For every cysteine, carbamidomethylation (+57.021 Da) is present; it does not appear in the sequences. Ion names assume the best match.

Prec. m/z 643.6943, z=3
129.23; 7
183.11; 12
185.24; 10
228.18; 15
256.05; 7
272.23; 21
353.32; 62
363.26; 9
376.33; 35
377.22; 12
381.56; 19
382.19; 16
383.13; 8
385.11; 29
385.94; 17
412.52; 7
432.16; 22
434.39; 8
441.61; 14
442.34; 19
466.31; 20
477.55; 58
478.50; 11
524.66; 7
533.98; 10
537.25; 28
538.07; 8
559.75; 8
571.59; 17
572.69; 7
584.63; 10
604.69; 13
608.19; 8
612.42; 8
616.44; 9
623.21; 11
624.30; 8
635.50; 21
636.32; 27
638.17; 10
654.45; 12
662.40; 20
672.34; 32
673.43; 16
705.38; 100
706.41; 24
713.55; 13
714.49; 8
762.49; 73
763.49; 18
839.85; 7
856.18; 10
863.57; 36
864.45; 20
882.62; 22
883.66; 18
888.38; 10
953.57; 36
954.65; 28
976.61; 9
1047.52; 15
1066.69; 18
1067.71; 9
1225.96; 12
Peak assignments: a1 129.23, y2 272.23, b3-H2O or y7²⁺ 353.32, y9²⁺ 432.16, b4 442.34, y4 466.31, b9²⁺ 477.55, b10²⁺ 533.98, y5 537.25, y5 iso1 538.07, b11²⁺ 584.63, b6-H2O 654.45, b6 672.34, b6 iso1 673.43, y7 705.38, y7 iso1 706.41, y8 762.49, y8 iso1 763.49, y9 863.57, y9 iso1 864.45, b8 882.62, b9 953.57, b9 iso1 954.65, y10 976.61, y11 1047.52, b10 1066.69, b10 iso1 1067.71
Best match: RITAETPIALTGPAAGHPR
Chance of being right: 0.99
Theoretical neutral mass: 1928.0592 Da | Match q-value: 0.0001 | Taxon: Methylorubrum extorquens | Measured neutral mass: 1928.061 Da | Order not shown by the fragments: R1-A4, E5-T6, P7-I8, P13-A14, G16-H17, P18-R19

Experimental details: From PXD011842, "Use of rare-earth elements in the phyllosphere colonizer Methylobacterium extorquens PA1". The sample was sourced from Methylorubrum extorquens PA1. Recorded for this sample: strain: PA1; material: bacterial cells; setting: in planta (Arabidopsis thaliana phyllosphere). Digestion enzyme: trypsin. MS/MS on Orbitrap Fusion, fragmentation by HCD. Fragment m/z values are accurate only to about 0.5.